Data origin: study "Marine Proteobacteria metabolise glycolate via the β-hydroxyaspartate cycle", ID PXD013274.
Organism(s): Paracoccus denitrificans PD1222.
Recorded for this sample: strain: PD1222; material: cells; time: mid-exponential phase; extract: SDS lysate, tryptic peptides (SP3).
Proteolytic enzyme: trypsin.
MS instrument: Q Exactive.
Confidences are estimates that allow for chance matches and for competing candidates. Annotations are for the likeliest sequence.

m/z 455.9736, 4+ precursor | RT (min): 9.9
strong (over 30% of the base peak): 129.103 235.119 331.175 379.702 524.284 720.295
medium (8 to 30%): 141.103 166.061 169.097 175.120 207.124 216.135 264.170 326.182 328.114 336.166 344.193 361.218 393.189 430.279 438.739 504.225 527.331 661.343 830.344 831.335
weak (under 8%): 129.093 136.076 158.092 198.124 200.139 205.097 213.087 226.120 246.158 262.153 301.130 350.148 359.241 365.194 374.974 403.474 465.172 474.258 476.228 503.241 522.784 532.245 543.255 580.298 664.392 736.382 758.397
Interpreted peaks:
ion	m/z
Y immonium	136.076
y1-NH3	158.092
y1	175.120
b2-H2O	198.124
b2	216.135
y2	262.153
b3-H2O	326.182
internal PDD	328.114
y5++	331.175
b3	344.193
internal HPD	350.148
y3	361.218
y6++	379.702
internal PSAH	393.189
internal HPDD	465.172
y4	524.284
b10++	532.245
y9++	543.255
y5	661.343
b7	736.382
y6	758.397
Putative peptide: SKQPSAHPDDPHYVSR (0.99)
Chemical formula: C78H117N25O26
Monoisotopic mass: 1819.8602 Da
Precursor error: +2.8 ppm
Matched intensity: 44%
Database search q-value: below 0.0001
Residues whose order the peaks leave open: S1-K2, P4-H7, P8-D10